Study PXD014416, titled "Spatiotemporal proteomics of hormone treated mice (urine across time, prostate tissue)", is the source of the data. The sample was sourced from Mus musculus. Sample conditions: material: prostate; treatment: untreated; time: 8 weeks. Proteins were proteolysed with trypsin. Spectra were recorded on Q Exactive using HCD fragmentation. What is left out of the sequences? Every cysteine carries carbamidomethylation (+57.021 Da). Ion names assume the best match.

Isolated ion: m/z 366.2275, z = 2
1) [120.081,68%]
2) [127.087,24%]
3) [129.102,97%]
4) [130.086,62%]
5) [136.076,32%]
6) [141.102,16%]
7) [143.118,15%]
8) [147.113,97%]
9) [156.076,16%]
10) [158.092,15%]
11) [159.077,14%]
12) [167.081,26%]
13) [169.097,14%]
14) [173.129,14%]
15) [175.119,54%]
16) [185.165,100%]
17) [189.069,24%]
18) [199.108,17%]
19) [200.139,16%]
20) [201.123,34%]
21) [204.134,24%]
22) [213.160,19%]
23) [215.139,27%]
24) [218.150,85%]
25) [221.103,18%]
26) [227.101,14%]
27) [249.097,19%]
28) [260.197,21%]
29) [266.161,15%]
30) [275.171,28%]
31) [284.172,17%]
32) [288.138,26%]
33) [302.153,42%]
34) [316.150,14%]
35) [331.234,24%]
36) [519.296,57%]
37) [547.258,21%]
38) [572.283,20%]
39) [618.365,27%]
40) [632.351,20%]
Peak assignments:
mz,ion
129.102,y1-H2O
130.086,y1-NH3
147.113,y1
185.165,a2
200.139,y2-H2O
201.123,y2-NH3
213.160,b2
218.150,y2
288.138,VGM internal
302.153,GMI internal
331.234,y3
519.296,y5
618.365,y6
Call: IVGMIAK
Match probability: 98%
Next best: none
Mods: none; Chemical formula: C33H62N8O8S; Calculated monoisotopic mass: 730.4411 Da; Backbone bonds with an ion: 5 of 6; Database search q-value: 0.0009; Neutral mass: 730.440 Da; Order not fixed by the main ion series: G3-M4